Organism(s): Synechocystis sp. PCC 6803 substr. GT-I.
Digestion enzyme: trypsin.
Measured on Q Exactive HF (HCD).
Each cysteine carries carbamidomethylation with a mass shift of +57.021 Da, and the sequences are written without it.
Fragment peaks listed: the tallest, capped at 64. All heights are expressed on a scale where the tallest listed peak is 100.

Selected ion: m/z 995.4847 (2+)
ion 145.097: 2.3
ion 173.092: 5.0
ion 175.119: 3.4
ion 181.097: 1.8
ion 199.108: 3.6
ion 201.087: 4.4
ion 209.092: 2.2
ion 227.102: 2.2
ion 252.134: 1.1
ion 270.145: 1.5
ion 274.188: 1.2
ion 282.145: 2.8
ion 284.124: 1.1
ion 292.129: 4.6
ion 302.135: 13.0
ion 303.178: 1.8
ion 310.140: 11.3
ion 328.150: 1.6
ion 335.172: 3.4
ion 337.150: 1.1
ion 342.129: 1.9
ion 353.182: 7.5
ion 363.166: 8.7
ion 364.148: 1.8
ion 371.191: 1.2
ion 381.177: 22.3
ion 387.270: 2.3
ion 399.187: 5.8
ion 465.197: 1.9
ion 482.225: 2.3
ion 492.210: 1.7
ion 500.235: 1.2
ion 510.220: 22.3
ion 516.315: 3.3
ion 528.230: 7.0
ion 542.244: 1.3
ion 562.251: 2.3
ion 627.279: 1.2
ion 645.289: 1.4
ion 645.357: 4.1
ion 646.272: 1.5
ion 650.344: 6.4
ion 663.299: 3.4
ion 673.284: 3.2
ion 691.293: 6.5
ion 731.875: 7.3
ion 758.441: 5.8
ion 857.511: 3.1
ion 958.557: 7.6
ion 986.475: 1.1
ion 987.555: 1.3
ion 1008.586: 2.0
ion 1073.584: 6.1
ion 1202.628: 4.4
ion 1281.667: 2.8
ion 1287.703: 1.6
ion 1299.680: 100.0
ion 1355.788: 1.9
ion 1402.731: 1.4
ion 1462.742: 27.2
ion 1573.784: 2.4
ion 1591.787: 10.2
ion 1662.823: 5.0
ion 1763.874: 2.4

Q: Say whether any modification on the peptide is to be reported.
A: No modifications to list.

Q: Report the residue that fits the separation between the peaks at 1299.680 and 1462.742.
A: The residue mass of tyrosine (Y) is 163.063, which matches the gap of 163.062.

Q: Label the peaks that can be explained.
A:
  175.12 y1 +R
  274.19 y2 +V
  387.27 y3 +L
  516.32 y4 +E
  645.36 y5 +E
  758.44 y6 +I
  857.51 y7 +V
  958.56 y8 +T
  1073.58 y9 +D
  1202.63 y10 +E
  1299.68 y11 +P
  650.34 y11++
  1462.74 y12 +Y
  731.88 y12++
  1591.79 y13 +E
  1662.82 y14 +A
  1763.87 y15 +T
  227.10 b2 +EP
  328.15 b3 +T
  399.19 b4 +A
  528.23 b5 +E
  691.29 b6 +Y
  1281.67 y11-H2O
  1573.78 y13-H2O
  209.09 b2-H2O
  310.14 b3-H2O
  381.18 b4-H2O
  510.22 b5-H2O
  673.28 b6-H2O
  199.11 a2
  371.19 a4
  500.24 a5
  663.30 a6
  986.48 precursor-H2O++
  145.10 int. TA-CO
  173.09 int. TA
  201.09 int. AE
  252.13 int. PTA-H2O
  270.15 int. PTA
  284.12 int. TAE-H2O
  302.14 int. TAE
  342.13 int. PED
  364.15 int. AEY
  465.20 int. TAEY
  542.24 int. PEDTV
  562.25 int. PTAEY

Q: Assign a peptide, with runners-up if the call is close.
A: EPTAEYPEDTVIEELVR
How sure: 0.99

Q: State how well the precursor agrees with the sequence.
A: Using the theoretical m/z of 995.4862, one obtains an error of -1.5 ppm.

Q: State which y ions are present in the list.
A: y1, y2, y3, y4, y5, y6, y7, y8, y9, y10, y11, y12, y13, y14 and y15.

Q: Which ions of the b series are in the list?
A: b2, b3, b4, b5 and b6.

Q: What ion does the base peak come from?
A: m/z 1299.680, ion y11, the last 11 residues (PEDTVIEELVR), charge 1+.